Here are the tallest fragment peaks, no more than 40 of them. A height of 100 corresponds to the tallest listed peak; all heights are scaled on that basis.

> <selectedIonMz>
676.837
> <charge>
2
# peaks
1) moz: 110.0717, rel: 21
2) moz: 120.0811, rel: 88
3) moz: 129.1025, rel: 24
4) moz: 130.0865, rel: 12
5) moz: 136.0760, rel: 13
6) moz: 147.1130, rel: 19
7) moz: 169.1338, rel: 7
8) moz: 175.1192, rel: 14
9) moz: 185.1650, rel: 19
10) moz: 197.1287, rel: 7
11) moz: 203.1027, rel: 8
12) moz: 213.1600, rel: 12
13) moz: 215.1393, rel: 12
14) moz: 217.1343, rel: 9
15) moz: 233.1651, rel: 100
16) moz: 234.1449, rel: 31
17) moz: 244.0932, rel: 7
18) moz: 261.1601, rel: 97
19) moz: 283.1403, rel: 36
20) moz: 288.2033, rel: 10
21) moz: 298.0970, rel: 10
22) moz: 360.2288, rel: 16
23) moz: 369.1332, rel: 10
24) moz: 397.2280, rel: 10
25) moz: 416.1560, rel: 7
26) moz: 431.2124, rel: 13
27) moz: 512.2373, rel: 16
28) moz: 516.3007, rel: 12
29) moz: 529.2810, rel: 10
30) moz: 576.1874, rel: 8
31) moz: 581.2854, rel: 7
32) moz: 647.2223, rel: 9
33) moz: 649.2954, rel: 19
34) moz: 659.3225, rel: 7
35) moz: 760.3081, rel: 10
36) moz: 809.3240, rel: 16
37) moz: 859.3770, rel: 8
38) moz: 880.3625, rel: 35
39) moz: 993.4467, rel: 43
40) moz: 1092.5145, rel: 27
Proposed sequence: FLVLAC(cam)HYDSK
Confidence in the match: 99%
Chemical formula: C62H93N15O17S
Monoisotopic mass: 1351.6595 Da
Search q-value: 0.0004
Stretches of unproven order: F1-L2, Y8-D9
Peaks accounted for:
233.1651,a2
261.1601,b2
120.0811,immonium F
993.4467,y8
880.3625,y7
234.1449,y2
1092.5145,y9
129.1025,y1-H2O
110.0717,immonium H
147.1130,y1
185.1650,internal-LV-CO
649.2954,y5
809.3240,y6
360.2288,b3
512.2373,y4
136.0760,immonium Y
213.1600,internal-LV
130.0865,y1-NH3
298.0970,internal-C(cam)H
369.1332,internal-AC(cam)H
576.1874,internal-C(cam)HYD
416.1560,internal-HYD

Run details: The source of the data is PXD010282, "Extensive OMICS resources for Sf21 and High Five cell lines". The study covers Spodoptera frugiperda and Trichoplusia ni. Recorded for this sample: strain: Sf21; material: cells; extract: tryptic peptides, high pH reversed-phase prefractionated; method: MaxQuant Andromeda peak list, HCD FTMS. Digestion protease: trypsin. Fragment m/z values are singly charged equivalents where a charge could be assigned, and as recorded otherwise.